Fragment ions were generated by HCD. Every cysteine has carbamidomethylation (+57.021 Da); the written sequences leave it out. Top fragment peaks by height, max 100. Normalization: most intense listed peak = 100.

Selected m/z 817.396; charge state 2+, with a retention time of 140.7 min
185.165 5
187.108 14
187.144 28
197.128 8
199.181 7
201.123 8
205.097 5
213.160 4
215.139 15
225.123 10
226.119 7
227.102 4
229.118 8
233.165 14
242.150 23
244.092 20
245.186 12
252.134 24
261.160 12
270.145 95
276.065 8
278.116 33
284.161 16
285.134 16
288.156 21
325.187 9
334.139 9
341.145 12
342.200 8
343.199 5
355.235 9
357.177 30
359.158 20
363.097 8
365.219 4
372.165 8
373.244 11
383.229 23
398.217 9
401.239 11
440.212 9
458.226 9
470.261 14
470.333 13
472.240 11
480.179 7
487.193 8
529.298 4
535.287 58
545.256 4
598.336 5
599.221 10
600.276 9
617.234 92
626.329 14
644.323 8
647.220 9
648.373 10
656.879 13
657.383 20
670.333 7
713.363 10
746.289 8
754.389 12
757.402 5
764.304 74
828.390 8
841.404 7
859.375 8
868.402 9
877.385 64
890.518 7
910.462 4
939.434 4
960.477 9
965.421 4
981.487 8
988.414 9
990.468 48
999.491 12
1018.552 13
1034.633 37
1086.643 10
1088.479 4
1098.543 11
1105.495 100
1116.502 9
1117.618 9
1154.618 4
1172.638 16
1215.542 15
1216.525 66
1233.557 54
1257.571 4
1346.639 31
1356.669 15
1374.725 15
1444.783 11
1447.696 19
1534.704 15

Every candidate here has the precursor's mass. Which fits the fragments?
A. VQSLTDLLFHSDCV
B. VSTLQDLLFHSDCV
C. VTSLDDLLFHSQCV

B
b and y ions with a match: 13 for A, 19 for B and 8 for C.

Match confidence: 99%
Peaks accounted for: 187.108 -> b2, 187.144 -> internal-TL-CO, 197.128 -> internal-TL-H2O, 201.123 -> internal-DL-CO, 215.139 -> internal-TL, 229.118 -> internal-DL, 233.165 -> internal-LF-CO, 242.150 -> internal-LQ, 244.092 -> internal-QD, 261.160 -> internal-LF, 270.145 -> b3-H2O, 276.065 -> internal-DC, 278.116 -> y2, 285.134 -> internal-FH, 288.156 -> b3, 325.187 -> internal-TLQ-H2O, 342.200 -> internal-DLL, 343.199 -> internal-TLQ, 357.177 -> internal-LQD, 363.097 -> internal-SDC, 372.165 -> internal-FHS, 373.244 -> a4, 383.229 -> b4-H2O, 398.217 -> internal-LFH, 401.239 -> b4, 458.226 -> internal-TLQD, 470.261 -> internal-LQDL, 480.179 -> y4, 487.193 -> internal-FHSD, 529.298 -> b5, 599.221 -> y5-H2O, 617.234 -> y5, 644.323 -> b6, 670.333 -> b12-NH3++, 746.289 -> y6-H2O, 757.402 -> b7, 764.304 -> y6, 859.375 -> y7-H2O, 877.385 -> y7, 990.468 -> y8, 1105.495 -> y9, 1154.618 -> b10, 1215.542 -> y10-H2O, 1216.525 -> y10-NH3, 1233.557 -> y10, 1346.639 -> y11, 1356.669 -> b12, 1447.696 -> y12, 1534.704 -> y13